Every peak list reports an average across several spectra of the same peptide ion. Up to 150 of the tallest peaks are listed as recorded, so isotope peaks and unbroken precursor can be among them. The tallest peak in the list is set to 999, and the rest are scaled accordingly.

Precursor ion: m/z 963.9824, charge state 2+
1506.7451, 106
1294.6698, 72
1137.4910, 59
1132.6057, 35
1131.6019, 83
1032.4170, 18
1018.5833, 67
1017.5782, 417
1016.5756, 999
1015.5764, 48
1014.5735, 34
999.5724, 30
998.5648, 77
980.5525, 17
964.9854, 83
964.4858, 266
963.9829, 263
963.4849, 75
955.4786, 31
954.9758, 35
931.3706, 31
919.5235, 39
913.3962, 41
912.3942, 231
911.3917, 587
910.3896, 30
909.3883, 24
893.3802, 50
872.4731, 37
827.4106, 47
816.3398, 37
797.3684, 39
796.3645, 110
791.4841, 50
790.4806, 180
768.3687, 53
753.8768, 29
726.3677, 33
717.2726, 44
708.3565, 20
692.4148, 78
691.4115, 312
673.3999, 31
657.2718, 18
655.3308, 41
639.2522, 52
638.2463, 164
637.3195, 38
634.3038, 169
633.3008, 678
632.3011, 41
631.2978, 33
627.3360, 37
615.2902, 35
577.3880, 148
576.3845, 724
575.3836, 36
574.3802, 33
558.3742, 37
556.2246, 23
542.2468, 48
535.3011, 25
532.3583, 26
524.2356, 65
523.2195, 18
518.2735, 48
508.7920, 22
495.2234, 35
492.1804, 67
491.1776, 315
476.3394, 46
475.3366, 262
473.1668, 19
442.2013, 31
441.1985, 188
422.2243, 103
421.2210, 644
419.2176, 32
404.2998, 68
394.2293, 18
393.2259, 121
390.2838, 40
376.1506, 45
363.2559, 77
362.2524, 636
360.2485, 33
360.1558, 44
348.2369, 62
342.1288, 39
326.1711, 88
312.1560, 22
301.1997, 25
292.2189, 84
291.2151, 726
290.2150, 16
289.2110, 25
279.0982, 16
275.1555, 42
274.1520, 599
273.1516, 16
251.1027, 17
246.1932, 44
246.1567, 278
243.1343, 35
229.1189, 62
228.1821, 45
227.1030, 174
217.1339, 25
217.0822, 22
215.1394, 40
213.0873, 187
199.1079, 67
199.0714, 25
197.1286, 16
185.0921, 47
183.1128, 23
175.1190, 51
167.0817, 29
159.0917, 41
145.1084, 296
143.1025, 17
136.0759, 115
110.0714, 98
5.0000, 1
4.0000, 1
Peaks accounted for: 1016.5756: y8; 291.2151: y1; 576.3845: y4; 633.3008: b4; 421.2210: b2; 362.2524: y2; 274.1520: b1; 911.3917: b6; 1017.5782: y8 13C; 491.1776: int PDYD; 691.4115: y5; 145.1084: intact tag; 246.1567: a1; 964.4858: p(2+) 13C; 963.9829: p(2+); 475.3366: y3; 912.3942: b6 13C; 441.1985: int DPEV; 213.0873: int PD; 790.4806: y6; 227.1030: int PE; 634.3038: b4 13C; 577.3880: y4 13C; 393.2259: a2; 136.0759: imm Y; 796.3645: b5; 1506.7451: y12; 422.2243: b2 13C; 326.1711: int PEV; 292.2189: y1 13C; 964.9854: p(2+) 13C2; 1131.6019: y9; 692.4148: y5 13C; 363.2559: y2 13C; 998.5648: y8-18; 1294.6698: y10; 199.1079: int PE-28; 492.1804: int PDYD 13C; 1018.5833: y8 13C2; 229.1189: int EV; 1137.4910: b8; 768.3687: a5; 893.3802: b6-18; 791.4841: y6 13C; 542.2468: int PEVDT; 518.2735: b3; 827.4106: y13(2+); 185.0921: int PD-28; 476.3394: y3 13C; 376.1506: int PDY; 717.2726: int PDYDPE; 360.1558: int FPD; 275.1555: b1 13C; 655.3308: int PEVDTL; 913.3962: b6 13C2; 215.1394: int TL; 797.3684: b5 13C; 919.5235: y7; 342.1288: int DPE; 558.3742: y4-18; 1132.6057: y9 13C; 954.9758: p-18(2+); 615.2902: b4-18; 955.4786: p-18(2+) 13C; 673.3999: y5-18; 442.2013: int DPEV 13C; 999.5724: y8-18 13C; 753.8768: y12(2+); 199.0714: int DT-18; 508.7920: y8(2+); 217.0822: int DT; 394.2293: a2 13C; 523.2195: int FPDY; 251.1027: int DY-28; 279.0982: int DY; 197.1286: int TL-18
Best hit: [iTRAQ4plex]-EFPDYDPEVDTLAK[iTRAQ4plex] [99%]
PTMs: an iTRAQ 4-plex tag on the N-terminus and an iTRAQ 4-plex tag on K14
Intensity explained: 87%
Backbone bonds with an ion: 13 of 13
Stretches of unproven order: none

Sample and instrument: The biological source of the sample is Plasmodium falciparum. The fragments were produced by HCD.